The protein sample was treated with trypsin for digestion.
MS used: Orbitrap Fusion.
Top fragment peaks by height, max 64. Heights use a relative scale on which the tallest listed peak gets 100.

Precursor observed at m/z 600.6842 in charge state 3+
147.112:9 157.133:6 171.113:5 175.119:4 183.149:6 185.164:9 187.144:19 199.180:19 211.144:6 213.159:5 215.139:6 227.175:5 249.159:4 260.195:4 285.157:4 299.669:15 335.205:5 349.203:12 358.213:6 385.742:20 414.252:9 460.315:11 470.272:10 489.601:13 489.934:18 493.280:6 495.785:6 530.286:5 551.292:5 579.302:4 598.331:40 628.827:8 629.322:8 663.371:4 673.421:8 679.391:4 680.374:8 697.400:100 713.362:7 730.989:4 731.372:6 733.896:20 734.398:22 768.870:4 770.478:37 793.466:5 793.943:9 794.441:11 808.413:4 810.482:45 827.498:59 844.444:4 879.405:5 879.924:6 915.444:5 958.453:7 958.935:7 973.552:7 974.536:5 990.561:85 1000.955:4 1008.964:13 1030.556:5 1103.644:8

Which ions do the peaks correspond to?
ion	m/z
y1 +K	147.112
y2 +I	260.195
y4 +TV	460.315
y6 +NV	673.421
y7 +P	770.478
y7^2	385.742
y8 +G	827.498
y8^2	414.252
y9 +Y	990.561
y9^2	495.785
y10 +I	1103.644
b5	470.272
b6 +Q	598.331
b6^2	299.669
b7 +V	697.400
b7^2	349.203
b8 +I	810.482
b9 +Y	973.552
b10 +G	1030.556
b7-H2O	679.391
b7-NH3	680.374
internal VI-CO	185.164
internal VI	213.159
internal QGV	285.157

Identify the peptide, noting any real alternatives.
#1 KGQGVQVIYGPNVTVIK [near certain]

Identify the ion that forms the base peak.
The peak at m/z 697.400 is b7: the first 7 residues (KGQGVQV), charge 1+.

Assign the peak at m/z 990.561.
m/z 990.561 corresponds to y9, i.e. the last 9 residues (YGPNVTVIK), charge 1+.